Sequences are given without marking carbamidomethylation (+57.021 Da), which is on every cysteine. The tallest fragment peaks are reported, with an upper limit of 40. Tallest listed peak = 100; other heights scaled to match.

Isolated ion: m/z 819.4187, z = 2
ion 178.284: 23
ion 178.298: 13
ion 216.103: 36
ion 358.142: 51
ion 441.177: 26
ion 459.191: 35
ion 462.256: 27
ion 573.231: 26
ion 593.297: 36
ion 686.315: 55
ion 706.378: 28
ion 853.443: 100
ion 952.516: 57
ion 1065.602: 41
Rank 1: LM[Oxidation]N[Ammonia-loss]TNLVFIMVESK (leaning, 70%)
Measured neutral mass: 1636.823 Da
Fragment ions: 358.142 b3; 441.177 b4-H2O; 459.191 b4; 462.256 y4; 573.231 b5; 593.297 y5; 686.315 b6; 706.378 y6; 853.443 y7; 952.516 y8; 1065.602 y9

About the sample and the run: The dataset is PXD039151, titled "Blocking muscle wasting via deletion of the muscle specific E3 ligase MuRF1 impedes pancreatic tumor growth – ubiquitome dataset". Taxonomy: Mus musculus. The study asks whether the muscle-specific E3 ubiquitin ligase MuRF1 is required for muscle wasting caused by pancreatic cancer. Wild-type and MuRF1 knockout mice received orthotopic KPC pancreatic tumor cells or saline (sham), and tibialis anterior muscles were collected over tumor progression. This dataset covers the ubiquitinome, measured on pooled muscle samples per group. Tibialis anterior muscles pooled per group (3-6 mice), proteins extracted and trypsin digested, diGly (K-ε-GG) peptides enriched with the PTMScan Ubiquitin Remnant Motif kit, LC-MS/MS on Orbitrap Fusion Lumos. Conditions of this sample: material: tibialis anterior muscle (pooled); extract: diGly (K-ε-GG) ubiquitin remnant peptide enrichment. enzyme=trypsin. The measurements used Orbitrap Fusion Lumos as the mass spectrometer and HCD for fragmentation.